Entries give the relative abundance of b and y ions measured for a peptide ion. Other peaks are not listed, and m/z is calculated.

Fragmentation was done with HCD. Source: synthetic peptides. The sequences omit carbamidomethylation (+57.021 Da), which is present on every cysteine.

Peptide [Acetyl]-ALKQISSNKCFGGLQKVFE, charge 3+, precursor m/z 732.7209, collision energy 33
  295.129=100% = y2
  483.293=44% = b4
  596.377=38% = b5
  148.060=31% = y1
  522.292=31% = y4
  355.234=30% = b3
  242.150=24% = b4++
  877.478=20% = y8
  227.139=15% = b2
  650.351=13% = y5
  837.935=12% = b15++
  1024.546=11% = y9
  800.893=9% = y14++
  1184.577=9% = y10
  586.808=8% = b10++
  683.409=8% = b6
  857.435=8% = y15++
  901.983=8% = b16++
  1012.579=8% = b9
  757.377=7% = y13++
  884.484=7% = b8
  921.464=7% = y16++
  656.840=5% = y11++
  717.364=5% = b13++
  773.906=5% = b14++
  820.456=5% = y7
  770.441=4% = b7
  985.512=4% = y17++
  394.197=3% = y3
  506.793=3% = b9++
  660.342=2% = b11++
  713.861=2% = y12++
  763.435=2% = y6
  1546.805=2% = b14

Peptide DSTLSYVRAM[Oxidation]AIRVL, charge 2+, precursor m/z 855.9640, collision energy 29
  798.451=100% = y14++
  740.882=24% = b13++
  790.417=11% = b14++
  304.114=8% = b3
  387.271=6% = y3
  571.393=6% = y5
  922.463=6% = b8
  417.198=5% = b4
  500.355=5% = y4
  504.230=5% = b5
  1324.657=4% = b12
  231.170=3% = y2
  1211.573=3% = b11
  203.066=2% = b2
  604.353=2% = y10++

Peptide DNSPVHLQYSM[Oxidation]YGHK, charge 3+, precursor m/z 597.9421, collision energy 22
  781.875=100% = y13++
  738.359=83% = y12++
  230.077=32% = b2
  317.109=11% = b3
  640.298=11% = y10++
  901.387=6% = y7
  571.267=5% = b10++
  689.832=3% = y11++
  823.357=3% = b14++
  451.197=2% = y7++
  504.257=2% = y4
  651.292=2% = y5